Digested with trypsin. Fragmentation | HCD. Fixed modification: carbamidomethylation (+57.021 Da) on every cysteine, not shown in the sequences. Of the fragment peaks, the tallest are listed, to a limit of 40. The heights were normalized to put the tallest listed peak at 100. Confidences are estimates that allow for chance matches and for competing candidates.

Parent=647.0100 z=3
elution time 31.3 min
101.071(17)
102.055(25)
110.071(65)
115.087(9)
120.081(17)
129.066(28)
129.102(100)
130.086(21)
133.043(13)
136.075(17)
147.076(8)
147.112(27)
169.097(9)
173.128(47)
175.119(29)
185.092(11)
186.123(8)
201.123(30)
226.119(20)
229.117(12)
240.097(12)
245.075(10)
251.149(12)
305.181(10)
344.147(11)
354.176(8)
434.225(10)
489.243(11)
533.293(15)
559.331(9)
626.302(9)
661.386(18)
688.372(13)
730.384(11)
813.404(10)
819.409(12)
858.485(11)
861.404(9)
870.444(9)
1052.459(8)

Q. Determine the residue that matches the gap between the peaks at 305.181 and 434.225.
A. Between the peaks lies a gap of 129.044, matching glutamate (E), for which the residue mass is 129.043.

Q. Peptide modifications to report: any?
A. None.

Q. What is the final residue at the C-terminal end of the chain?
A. The residue is lysine (K).

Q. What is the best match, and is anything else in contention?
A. TVIHNDNEELIKVEGTK, probability 99%

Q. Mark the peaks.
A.
147.112 → y1
305.181 → y3
434.225 → y4
533.293 → y5
661.386 → y6
813.404 → y14^2+
201.123 → b2
1052.459 → b9
129.102 → y1-H2O
130.086 → y1-NH3
173.128 → a2
102.055 → imm. E
110.071 → imm. H

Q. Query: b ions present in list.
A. b2 and b9.